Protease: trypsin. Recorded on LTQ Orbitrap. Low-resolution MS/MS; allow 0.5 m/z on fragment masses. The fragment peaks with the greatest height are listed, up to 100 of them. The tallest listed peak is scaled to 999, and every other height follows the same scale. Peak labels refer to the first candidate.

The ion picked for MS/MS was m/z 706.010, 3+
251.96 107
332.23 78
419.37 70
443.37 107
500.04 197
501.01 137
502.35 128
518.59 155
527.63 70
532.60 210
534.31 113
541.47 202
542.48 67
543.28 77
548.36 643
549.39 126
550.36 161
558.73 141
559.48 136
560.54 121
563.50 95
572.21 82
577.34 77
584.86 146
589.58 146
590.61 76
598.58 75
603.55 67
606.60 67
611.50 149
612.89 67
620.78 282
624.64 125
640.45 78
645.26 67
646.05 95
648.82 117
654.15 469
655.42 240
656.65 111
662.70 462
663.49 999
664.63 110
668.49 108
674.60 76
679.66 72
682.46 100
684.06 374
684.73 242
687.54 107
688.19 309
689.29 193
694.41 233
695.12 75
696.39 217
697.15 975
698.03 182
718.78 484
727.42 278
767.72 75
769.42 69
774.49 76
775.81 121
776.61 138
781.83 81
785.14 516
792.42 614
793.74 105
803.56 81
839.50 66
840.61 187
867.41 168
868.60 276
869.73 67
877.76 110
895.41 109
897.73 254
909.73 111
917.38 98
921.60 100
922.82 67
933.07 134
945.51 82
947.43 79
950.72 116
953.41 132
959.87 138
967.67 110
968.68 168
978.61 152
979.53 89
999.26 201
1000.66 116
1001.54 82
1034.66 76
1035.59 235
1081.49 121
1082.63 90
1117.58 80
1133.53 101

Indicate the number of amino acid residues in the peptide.
20 amino acid residues.

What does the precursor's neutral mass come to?
Multiplying (m/z − 1.00728) by 3 gives a neutral mass of 2115.008 Da.

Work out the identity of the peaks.
548.36: y5
663.49: y6
332.23: y6(2+)
792.42: y7
921.60: y8
978.61: y9
1035.59: y10
518.59: y10(2+)
611.50: y12(2+)
945.51: y18(2+)
577.34: b5
895.41: b8
1081.49: b10
541.47: b10(2+)
598.58: b12(2+)
727.42: b14(2+)
785.14: b15(2+)
897.73: b17(2+)
933.07: b18(2+)
968.68: b19(2+)
774.49: y7-H2O
559.48: b5-H2O
654.15: b13-H2O(2+)
668.49: y13(2+) or y19(3+)
549.39: y5+i
664.63: y6+i
979.53: y9+i
1082.63: b10+i

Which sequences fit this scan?
ILHVNGFNGEGGEEDPQAAR[Label:13C(6)]
Probability correct: 99%

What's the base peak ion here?
That peak, m/z 663.49, is y6: the last 6 residues (DPQAAR), charge 1+.

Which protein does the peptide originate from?
Guanine nucleotide-binding protein G(s) subunit alpha isoforms XLas (Gnas, Q6R0H7), residues 801 to 820.